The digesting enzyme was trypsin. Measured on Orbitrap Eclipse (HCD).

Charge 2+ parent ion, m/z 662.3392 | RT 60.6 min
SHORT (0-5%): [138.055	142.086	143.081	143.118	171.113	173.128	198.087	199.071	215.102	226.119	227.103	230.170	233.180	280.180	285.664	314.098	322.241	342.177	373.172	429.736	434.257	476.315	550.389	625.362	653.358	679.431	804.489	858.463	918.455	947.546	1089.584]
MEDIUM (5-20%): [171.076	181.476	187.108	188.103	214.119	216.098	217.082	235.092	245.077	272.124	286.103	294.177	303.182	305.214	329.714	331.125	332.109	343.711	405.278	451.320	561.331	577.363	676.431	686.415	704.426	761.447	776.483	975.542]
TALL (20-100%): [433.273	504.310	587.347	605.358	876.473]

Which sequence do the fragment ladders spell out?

Precursor (2+) at m/z 662.3392: neutral mass 1322.664 Da.

With a proton (1.007) as the starting point, the b ladder from the N-terminus reads:
b1 433.273: +432.266 = Q with the terminal +304.21
b2 504.310: +71.037 = A
b3 605.358: +101.048 = T
b4 704.426: +99.068 = V
b5 761.447: +57.021 = G
b6 876.473: +115.026 = D
b7 975.542: +99.069 = V
b8 1089.584: +114.042 = N
Step from the final b ion to the whole peptide (MH+ - H2O): 216.08 = a mass that would fit D + T, or E + S

These steps get as far as (tmtpro)-QATVGDVN<gap 216.08>, leaving the gaps open.

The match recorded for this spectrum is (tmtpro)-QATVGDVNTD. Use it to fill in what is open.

- TD: calculated 216.075, observed 216.08
Its calculated mass is 1322.664 Da, and the precursor gives 1322.664.

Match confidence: confident
What each peak is: {"int(DV-28)": 187.11, "int(NT-28)": 188.10, "int(NT-18)": 198.09, "int(VN)": 214.12, "int(DV)": 215.10, "int(NT)": 216.10, "y2-18": 217.08, "y2": 235.09, "int(VGD)": 272.12, "tag ion": 305.21, "y3-18": 331.13, "y3-17": 332.11, "int(TVGD)": 373.17, "a1": 405.28, "b1": 433.27, "a2": 476.32, "b2": 504.31, "a3": 577.36, "b3-18": 587.35, "b3": 605.36, "a4": 676.43, "b4-18": 686.42, "b4": 704.43, "b5": 761.45, "b6-18": 858.46, "b6": 876.47, "a7": 947.55, "b7": 975.54, "b8": 1089.58}